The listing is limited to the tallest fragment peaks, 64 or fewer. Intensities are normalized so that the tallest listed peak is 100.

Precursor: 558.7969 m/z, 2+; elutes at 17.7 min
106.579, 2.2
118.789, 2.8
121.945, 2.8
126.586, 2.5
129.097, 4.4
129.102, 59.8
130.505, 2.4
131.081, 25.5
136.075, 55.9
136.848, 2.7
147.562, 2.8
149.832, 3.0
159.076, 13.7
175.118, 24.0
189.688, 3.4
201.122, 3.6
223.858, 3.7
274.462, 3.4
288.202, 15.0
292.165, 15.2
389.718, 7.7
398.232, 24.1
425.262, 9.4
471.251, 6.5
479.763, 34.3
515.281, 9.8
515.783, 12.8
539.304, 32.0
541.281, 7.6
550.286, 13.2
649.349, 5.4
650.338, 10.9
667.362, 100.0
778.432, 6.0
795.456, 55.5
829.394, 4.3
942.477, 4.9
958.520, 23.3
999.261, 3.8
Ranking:
  SAYKQNHLR (prob. 99%)
PTMs: none | Chemical formula: C48H77N17O14 | Explained intensity: 79% | Bonds covered: 8 of 8 | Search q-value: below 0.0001 | Organism: Flavobacterium johnsoniae | Stretches of unproven order: none
Fragment matches: {"y5": 667.362, "imm. Y": 136.075, "y6": 795.456, "y7²⁺": 479.763, "y4": 539.304, "a2": 131.081, "y6²⁺": 398.232, "y1": 175.118, "y7": 958.520, "int. YK": 292.165, "y2": 288.202, "b2": 159.076, "p-NH3²⁺": 550.286, "y5-NH3": 650.338, "y8²⁺": 515.281, "y3": 425.262, "y6-NH3²⁺": 389.718, "y7-NH3²⁺": 471.251, "y6-NH3": 778.432, "b8": 942.477, "b7": 829.394}

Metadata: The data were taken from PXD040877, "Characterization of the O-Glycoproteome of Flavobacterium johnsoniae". The sample derives from Flavobacterium johnsoniae UW101. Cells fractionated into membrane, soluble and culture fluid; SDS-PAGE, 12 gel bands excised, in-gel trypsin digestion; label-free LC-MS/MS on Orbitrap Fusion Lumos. The sample: strain: UW101; extract: SDS-PAGE gel bands, trypsin digest. Enzymatic digestion was performed using trypsin. Spectrometer: Orbitrap Fusion Lumos.